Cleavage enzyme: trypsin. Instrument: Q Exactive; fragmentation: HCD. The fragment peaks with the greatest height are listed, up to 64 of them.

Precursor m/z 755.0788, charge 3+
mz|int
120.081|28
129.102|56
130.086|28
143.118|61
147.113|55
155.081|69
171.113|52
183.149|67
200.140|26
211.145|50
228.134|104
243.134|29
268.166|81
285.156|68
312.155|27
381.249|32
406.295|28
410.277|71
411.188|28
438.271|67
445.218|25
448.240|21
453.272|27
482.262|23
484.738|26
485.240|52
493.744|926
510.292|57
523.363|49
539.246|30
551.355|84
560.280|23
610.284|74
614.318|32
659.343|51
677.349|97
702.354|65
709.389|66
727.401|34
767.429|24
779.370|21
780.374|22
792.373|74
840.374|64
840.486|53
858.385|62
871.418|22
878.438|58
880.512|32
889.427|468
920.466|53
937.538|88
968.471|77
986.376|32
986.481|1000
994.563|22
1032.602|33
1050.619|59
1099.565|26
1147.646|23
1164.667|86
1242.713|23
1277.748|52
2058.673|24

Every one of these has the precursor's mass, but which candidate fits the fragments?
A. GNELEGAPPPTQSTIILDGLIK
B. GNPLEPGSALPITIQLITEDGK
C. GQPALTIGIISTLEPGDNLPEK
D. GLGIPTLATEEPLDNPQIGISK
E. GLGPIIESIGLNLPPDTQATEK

E, that is, GLGPIIESIGLNLPPDTQATEK. Series b and y, matched ions: 1 for A, 1 for B, 1 for C, 4 for D and 19 for E.

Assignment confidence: firm, 99%
Peak labels:
129.102 → y1-H2O+
130.086 → y1-NH3+
143.118 → a2+
147.113 → y1+
155.081 → int. GP
171.113 → b2+
183.149 → int. PI-CO
200.140 → a3+
211.145 → int. PI
228.134 → b3+
243.134 → int. IE
268.166 → int. LGP
285.156 → int. GLN
381.249 → int. LGPI
410.277 → a5+
411.188 → int. PPDT
438.271 → b5+
445.218 → y8++
448.240 → y4+
453.272 → int. PIIE
484.738 → y9-H2O++
493.744 → y9++
523.363 → a6+
539.246 → int. PPDTQ
551.355 → b6+
610.284 → int. PPDTQA
659.343 → y6-H2O+
677.349 → y6+
767.429 → b8+
792.373 → y7+
871.418 → y8-H2O+
880.512 → b9+
889.427 → y8+
937.538 → b10+
968.471 → y9-H2O+
986.481 → y9+
1032.602 → b11-H2O+
1050.619 → b11+
1099.565 → y10+
1147.646 → b12-NH3+
1164.667 → b12+
1277.748 → b13+